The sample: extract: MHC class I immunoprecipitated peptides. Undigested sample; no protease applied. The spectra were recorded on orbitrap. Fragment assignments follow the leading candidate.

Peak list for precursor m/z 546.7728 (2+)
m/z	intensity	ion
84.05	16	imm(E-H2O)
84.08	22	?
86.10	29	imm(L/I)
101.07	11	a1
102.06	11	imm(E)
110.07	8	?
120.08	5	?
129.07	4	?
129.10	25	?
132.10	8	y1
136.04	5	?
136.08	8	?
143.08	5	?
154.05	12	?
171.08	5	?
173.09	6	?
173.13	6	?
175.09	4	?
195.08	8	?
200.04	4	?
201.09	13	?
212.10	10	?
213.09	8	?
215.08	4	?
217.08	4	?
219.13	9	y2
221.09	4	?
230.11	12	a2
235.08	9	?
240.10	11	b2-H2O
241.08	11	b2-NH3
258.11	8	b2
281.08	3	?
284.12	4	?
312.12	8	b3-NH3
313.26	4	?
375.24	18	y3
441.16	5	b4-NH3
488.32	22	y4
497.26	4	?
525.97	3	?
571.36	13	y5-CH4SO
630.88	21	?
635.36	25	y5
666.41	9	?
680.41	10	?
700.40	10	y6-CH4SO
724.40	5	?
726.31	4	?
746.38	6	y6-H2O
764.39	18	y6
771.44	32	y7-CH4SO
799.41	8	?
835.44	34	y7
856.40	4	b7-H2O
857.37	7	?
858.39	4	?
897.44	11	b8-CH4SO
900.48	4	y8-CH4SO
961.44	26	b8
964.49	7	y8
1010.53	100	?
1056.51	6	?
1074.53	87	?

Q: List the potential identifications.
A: QEAEM[+15.9949]LRSI (confidence 99%)